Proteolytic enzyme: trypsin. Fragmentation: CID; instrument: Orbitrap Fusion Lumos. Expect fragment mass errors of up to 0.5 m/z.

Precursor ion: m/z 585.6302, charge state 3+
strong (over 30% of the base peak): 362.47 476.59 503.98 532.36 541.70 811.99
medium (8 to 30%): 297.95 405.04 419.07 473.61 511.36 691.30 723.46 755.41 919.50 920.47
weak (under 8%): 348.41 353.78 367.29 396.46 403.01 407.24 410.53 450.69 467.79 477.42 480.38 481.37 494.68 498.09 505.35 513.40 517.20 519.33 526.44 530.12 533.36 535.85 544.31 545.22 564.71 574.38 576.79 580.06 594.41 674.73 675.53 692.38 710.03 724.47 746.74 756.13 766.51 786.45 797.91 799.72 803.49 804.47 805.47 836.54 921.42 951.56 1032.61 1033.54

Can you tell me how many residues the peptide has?
Residue count: 12.

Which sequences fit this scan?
{"[+229.1629]-HLNEIDLFHC[+57.0215]ID": "near certain, 99%"}

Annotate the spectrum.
{"b10 3+": 503.98, "b4 2+": 362.47, "b6 2+": 476.59, "b11 3+": 541.70, "b5 2+": 419.07, "y7": 919.50, "b3 2+": 297.95, "y5": 691.30, "b4": 723.46, "y5 isotope": 692.38, "b2": 480.38, "y4": 544.31, "y6": 804.47, "b1": 367.29, "b3": 594.41, "y8": 1032.61, "y4 isotope": 545.22, "y3": 407.24, "b5": 836.54, "b6": 951.56, "b2 isotope": 481.37}